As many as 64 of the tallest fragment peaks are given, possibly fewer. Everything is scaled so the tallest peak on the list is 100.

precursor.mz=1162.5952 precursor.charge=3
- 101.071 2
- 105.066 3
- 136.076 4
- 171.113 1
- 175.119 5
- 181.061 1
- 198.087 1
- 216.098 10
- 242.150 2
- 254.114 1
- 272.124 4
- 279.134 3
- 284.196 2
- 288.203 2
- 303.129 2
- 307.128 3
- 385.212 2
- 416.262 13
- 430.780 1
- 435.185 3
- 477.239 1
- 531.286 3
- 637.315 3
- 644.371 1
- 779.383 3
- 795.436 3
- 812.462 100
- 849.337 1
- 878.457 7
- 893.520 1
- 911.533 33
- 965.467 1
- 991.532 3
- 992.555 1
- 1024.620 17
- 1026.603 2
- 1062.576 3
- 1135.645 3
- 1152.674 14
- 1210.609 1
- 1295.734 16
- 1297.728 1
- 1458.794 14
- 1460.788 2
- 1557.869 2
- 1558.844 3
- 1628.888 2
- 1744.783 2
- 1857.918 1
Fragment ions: 175.119 (y1+), 288.203 (y2+), 416.262 (y3+), 531.286 (y4+), 644.371 (y5+), 812.462 (y7+), 911.533 (y8+), 1024.620 (y9+), 1152.674 (y10+), 1295.734 (y11+), 1458.794 (y12+), 1557.869 (y13+), 1628.888 (y14+), 216.098 (b2+), 303.129 (b3+), 1744.783 (b17+), 795.436 (y7-NH3+), 893.520 (y8-H2O+), 1135.645 (y10-NH3+), 198.087 (b2-H2O+), 849.337 (b8-H2O+), 171.113 (VA internal), 242.150 (QL internal), 254.114 (E[Methyl]Q-H2O internal), 272.124 (E[Methyl]Q internal), 279.134 (YE[Methyl]-CO internal), 284.196 (AVL internal), 307.128 (YE[Methyl] internal), 435.185 (YE[Methyl]Q internal), 637.315 (PTAMHV internal), 101.071 (imm Q), 136.076 (imm Y)
Interpretation: SQSSNDTFPTAMHVAAVLAVYE[Methyl]QLVPALDQLR (90%)
Modifications: methylation on E22 | Formula: C154H245N41O49S | Bonds covered: 16 of 31 | From protein: Fumarate hydratase class II (fumC, P07343) | Measured neutral mass: 3484.764 Da | Residues whose order the peaks leave open: S1-Q2, S4-V17, P26-A27

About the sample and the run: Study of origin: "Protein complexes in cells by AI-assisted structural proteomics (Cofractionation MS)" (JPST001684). Organism: Bacillus subtilis subsp. subtilis str. 168. Sample details: strain: 168. The protease used was trypsin. The instrument was Q Exactive.